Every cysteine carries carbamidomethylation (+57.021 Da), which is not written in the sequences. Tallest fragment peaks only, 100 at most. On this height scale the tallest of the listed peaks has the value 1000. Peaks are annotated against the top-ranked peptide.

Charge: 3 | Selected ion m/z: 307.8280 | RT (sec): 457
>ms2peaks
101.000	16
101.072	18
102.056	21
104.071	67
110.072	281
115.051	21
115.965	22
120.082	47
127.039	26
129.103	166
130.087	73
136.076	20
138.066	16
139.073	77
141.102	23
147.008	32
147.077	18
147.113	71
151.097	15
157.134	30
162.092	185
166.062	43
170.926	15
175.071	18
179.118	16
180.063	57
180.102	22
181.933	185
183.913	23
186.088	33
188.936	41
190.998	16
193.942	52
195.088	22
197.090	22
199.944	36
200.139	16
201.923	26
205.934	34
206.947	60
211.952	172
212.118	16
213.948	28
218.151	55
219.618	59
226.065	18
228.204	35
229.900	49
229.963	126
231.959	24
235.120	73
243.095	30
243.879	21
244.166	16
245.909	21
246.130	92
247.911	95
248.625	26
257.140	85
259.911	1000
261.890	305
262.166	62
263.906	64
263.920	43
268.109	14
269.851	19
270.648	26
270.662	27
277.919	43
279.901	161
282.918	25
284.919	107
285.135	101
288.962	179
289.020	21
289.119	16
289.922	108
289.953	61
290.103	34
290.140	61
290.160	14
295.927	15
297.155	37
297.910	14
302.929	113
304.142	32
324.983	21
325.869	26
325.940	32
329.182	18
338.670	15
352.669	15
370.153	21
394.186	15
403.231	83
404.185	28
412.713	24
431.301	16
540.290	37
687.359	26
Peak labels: imm. H = 110.072, y1-18 = 129.103, y4 = 403.231, b2 = 235.120, y1-17 = 130.087, y1 = 147.113, y2 = 218.151, imm. F = 120.082, y5 = 540.290, y5(2+) = 270.648, y6 = 687.359, y7(2+) = 412.713, y3-17 = 329.182, imm. Q = 101.072, y2-18 = 200.139, b6(2+) = 352.669
Sequences that fit:
1) PHFHGQAK 90%
Modifications: none
Chemical formula: C42H60N14O10
Calculated monoisotopic mass: 920.4617 Da
Precursor error: +0.5 ppm
Intensity explained: 17%
Backbone bonds with an ion: 6 of 7
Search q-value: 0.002
Protein match: Very large A-kinase anchor protein (CRYBG3, Q68DQ2)
Location: 2487-2494
Protein's organism: Homo sapiens
Measured neutral mass: 920.462 Da
Stretches of unproven order: G5-Q6

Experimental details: Taxonomy: Homo sapiens. Sample details: strain: U2OS; material: cells; treatment: MG132 (proteasome inhibitor); dose: 10 µM; time: 4 h; medium: DMEM with 10% fetal bovine serum; extract: diGly (K-ε-GG) antibody enrichment; fraction: pool P2. The peptides come from proteins digested with trypsin. Data were collected with HCD fragmentation on Q Exactive.